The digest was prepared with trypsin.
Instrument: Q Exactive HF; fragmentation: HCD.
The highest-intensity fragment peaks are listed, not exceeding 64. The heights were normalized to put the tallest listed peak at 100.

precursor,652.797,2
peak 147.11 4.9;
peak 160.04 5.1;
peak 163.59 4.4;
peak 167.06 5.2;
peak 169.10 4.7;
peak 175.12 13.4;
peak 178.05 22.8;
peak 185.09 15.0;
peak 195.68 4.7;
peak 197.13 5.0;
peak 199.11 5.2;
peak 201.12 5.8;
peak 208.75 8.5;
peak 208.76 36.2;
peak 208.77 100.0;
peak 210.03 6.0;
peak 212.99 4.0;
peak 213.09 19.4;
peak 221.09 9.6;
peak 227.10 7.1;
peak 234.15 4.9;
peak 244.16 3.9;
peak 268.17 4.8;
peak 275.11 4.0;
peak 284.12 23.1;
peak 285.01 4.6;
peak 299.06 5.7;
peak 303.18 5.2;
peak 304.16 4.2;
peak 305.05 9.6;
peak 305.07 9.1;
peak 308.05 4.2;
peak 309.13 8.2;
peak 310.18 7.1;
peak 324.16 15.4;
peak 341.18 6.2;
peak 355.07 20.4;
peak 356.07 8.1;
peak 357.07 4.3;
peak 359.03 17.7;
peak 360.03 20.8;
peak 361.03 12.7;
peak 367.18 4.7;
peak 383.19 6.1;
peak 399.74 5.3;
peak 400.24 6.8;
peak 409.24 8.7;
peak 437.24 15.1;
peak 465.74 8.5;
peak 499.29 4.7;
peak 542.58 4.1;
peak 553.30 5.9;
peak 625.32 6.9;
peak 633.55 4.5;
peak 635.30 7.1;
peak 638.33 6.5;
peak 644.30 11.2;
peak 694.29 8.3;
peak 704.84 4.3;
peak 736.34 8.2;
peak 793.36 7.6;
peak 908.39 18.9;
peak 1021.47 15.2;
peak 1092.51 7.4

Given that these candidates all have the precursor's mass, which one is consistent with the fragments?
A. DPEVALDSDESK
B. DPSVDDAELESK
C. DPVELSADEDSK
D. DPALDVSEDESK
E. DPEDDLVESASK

Answer: D
Looking at matched b and y ions, we get 6 for A, 4 for B, 4 for C, 9 for D and 4 for E.

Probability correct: 0.99
Peak labels: y1 = 147.11, a2 = 185.09, b2 = 213.09, y2 = 234.15, b3 = 284.12, y6 = 694.29, y7 = 793.36, y8 = 908.39, y9 = 1021.47, y10 = 1092.51